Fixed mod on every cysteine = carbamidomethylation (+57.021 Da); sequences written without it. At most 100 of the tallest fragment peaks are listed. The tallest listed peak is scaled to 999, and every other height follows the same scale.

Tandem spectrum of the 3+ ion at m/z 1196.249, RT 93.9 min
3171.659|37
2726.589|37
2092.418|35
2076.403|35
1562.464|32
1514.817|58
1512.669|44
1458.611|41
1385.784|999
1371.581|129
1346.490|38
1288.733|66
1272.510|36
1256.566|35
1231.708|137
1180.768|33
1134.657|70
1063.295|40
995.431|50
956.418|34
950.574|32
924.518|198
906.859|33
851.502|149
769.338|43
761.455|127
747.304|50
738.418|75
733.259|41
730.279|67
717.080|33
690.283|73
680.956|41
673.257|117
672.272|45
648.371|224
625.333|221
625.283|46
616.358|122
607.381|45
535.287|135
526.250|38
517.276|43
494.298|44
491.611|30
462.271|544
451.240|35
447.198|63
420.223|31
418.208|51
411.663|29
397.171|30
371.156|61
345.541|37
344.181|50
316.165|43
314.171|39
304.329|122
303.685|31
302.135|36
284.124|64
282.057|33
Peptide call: AFNNGGEGPPSDEVSAETIEAEPGPPSVIIYPFAK, 90%
Modified residues: none; Matched intensity: 68%; Order taken from the database: A1-N4, G5-E7, P9-E13, A16-A21, P26-S27, P32-K35
Annotated peaks:
1385.78,y13
462.27,y4
625.33,y5
851.50,y7
1231.71,y11
535.29,int PGPPSV
1371.58,b14
616.36,y11 2+
673.26,b7-NH3
738.42,y6
690.28,b7
1134.66,y10
730.28,b8-NH3
1288.73,y12
284.12,int EGP
447.20,b4
1514.82,y14
747.30,b8
344.18,int ETI
625.28,int PPSDEV
607.38,int PPSVII
672.27,b7-H2O
494.30,int PPSVI
316.17,int PFA
1458.61,b15
314.17,int IEA
1272.51,b13
302.14,int AET
950.57,y8
397.17,int PPSD

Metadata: Enzyme used for proteolysis: trypsin. Instrument of acquisition: Q Exactive.